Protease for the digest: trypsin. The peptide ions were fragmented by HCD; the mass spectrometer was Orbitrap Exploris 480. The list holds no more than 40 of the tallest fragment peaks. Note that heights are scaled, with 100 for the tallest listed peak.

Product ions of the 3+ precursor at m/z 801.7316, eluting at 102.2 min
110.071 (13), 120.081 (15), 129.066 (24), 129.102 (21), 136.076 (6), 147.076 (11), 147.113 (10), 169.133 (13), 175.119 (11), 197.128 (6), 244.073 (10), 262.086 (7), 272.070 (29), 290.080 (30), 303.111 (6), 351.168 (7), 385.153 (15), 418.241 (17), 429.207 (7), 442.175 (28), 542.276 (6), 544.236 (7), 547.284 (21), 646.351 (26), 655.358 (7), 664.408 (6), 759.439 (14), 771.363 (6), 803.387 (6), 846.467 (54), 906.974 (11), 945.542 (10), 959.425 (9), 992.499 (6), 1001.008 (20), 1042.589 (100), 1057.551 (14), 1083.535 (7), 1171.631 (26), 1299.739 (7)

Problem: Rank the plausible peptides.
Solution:
1. EC[+57.0215]LGMNLDGNKEPVSLVESGVR (prob. 0.90)

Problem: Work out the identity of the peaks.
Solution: 1042.589 [y(10)] | 846.467 [y(8)] | 290.080 [b(2)] | 272.070 [b(2)-H2O] | 442.175 [b(4)-H2O] | 646.351 [y(6)] | 1171.631 [y(11)] | 547.284 [y(5)] | 1001.008 [y(19)^2] | 418.241 [y(4)] | 385.153 [b(3)-H2O] | 759.439 [y(7)] | 1057.551 [y(20)^2] | 169.133 [internal PV-CO] | 175.119 [y(1)] | 906.974 [y(17)^2] | 945.542 [y(9)] | 429.207 [internal GNKE] | 262.086 [a(2)] | 1299.739 [y(12)] | 992.499 [y(19)-NH3^2] | 303.111 [internal GMN] | 197.128 [internal PV]

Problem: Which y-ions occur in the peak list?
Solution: y1, y4, y5, y6, y7, y8, y9, y10, y11, y12, y17, y19 and y20.